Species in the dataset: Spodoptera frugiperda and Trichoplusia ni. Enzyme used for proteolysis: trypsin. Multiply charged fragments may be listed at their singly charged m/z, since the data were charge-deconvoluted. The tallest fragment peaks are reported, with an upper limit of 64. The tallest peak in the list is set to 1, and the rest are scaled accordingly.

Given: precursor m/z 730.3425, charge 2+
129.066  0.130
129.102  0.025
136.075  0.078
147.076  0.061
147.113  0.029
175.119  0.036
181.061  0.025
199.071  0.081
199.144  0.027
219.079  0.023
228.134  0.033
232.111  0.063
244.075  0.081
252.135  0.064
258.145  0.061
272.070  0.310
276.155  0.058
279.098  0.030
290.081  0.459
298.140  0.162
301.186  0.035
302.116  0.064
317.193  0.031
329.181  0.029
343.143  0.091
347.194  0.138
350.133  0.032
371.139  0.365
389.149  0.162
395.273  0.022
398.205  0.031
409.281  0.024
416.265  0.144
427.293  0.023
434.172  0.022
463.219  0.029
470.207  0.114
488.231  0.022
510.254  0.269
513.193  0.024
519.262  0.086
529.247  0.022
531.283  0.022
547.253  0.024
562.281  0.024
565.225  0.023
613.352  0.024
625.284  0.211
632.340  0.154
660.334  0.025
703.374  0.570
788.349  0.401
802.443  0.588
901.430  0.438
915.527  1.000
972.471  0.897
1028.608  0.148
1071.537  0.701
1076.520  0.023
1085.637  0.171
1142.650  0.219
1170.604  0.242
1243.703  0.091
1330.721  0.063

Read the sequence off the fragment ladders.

The precursor ion (m/z 730.3425, charge 2+) has a neutral mass of 1458.670 Da.

y ions in order from the C-terminus, measured from water plus a proton (19.018):
y1 147.113: +128.095 = K
y2 276.155: +129.042 = E
y3 347.194: +71.039 = A
y4 510.254: +163.060 = Y
y5 625.284: +115.030 = D
y6 788.349: +163.065 = Y
y7 901.430: +113.081 = L/I
y8 972.471: +71.041 = A
y9 1071.537: +99.066 = V
y10 1170.604: +99.067 = V
Gap between the last y ion and the whole peptide (MH+): 289.07 = a gap, perhaps C(+57.02) + E

From the N-terminus, the b series, with one proton (1.007) as its origin:
b2 290.081: +289.074 = a gap, perhaps C(+57.02) + E
b3 389.149: +99.068 = V

The steps fix [289.074 Da]VVALYDYAEK, where a mass stands for residues that they leave open. Mass does not tell L from I, so L stands for either.

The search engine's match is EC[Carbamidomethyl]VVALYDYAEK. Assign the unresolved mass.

- EC[Carbamidomethyl]: calculated 289.073, observed 289.074
Peptide mass: 1458.670 Da (calculated).

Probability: 0.99
Annotated peaks: 129.102 [y1-H2O]; 136.075 [Y immonium]; 147.113 [y1]; 199.144 [internal-VV]; 258.145 [y2-H2O]; 272.070 [b2-H2O]; 276.155 [y2]; 279.098 [internal-YD]; 290.081 [b2]; 329.181 [y3-H2O]; 347.194 [y3]; 350.133 [internal-DYA]; 371.139 [b3-H2O]; 389.149 [b3]; 463.219 [internal-ALYD]; 470.207 [b4-H2O]; 510.254 [y4]; 625.284 [y5]; 788.349 [y6]; 901.430 [y7]; 972.471 [y8]; 1071.537 [y9]; 1170.604 [y10]